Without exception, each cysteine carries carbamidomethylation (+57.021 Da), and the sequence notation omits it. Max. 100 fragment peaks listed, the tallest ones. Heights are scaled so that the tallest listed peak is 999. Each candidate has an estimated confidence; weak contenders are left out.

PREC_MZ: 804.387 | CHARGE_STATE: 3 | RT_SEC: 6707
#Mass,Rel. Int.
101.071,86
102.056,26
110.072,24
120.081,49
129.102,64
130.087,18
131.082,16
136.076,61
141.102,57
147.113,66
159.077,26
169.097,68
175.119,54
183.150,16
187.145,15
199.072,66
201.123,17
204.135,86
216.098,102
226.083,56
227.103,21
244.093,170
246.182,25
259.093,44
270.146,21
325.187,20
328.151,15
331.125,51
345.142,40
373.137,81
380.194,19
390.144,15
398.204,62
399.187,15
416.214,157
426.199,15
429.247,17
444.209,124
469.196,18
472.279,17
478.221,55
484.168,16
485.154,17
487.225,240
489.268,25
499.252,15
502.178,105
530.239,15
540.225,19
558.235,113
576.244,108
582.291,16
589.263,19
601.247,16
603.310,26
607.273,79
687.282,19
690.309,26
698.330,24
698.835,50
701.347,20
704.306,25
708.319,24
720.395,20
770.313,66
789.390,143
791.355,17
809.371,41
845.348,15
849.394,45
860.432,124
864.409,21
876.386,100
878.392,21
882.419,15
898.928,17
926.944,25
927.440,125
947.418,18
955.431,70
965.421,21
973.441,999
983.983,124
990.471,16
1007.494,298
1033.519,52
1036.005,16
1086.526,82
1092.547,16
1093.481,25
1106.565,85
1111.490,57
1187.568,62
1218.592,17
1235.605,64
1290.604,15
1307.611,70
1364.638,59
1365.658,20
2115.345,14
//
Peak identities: y1 at 147.11 | y2 at 204.14 | y4 at 416.21 | y5 at 576.24 | y6 at 704.31 | y8 at 876.39 | y9 at 973.44 | y9^2 at 487.23 | y10 at 1086.53 | y11 at 1187.57 | b2 at 159.08 | b3 at 216.10 | b4 at 331.13 | b5 at 444.21 | b6 at 607.27 | b7 at 708.32 | b8 at 809.37 | b11 at 1111.49 | y1-H2O at 129.10 | y1-NH3 at 130.09 | y4-H2O at 398.20 | y4-NH3 at 399.19 | y5-H2O at 558.24 | y6-NH3 at 687.28 | y9-H2O at 955.43 | y9-H2O^2 at 478.22 | b5-H2O at 426.20 | b6-H2O at 589.26 | b7-H2O at 690.31 | b8-H2O at 791.36 | b9-H2O at 878.39 | b10-H2O at 965.42 | b11-H2O at 1093.48 | b13-H2O at 1307.61 | a2 at 131.08 | PA-CO internal at 141.10 | PA internal at 169.10 | PAT internal at 270.15 | TQC internal at 390.14 | Imm-Q at 101.07 | Imm-Y at 136.08
Hits:
1. ASGDLYTTSSQLTLPATQCPDGK | secure
Mods: only the fixed ones
Chemical formula: C101H163N27O39S
Calculated mass: 2410.1322 Da
Matched intensity: 57%
Bond coverage: 17 of 22
Observed mass: 2410.139 Da

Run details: The sample was sourced from Homo sapiens. Conditions of this sample: material: stimulated saliva; extract: LysC and trypsin digest; method: nano-LC C18 reversed phase, Q Exactive HF, top12 DDA HCD. Fragmentation by HCD.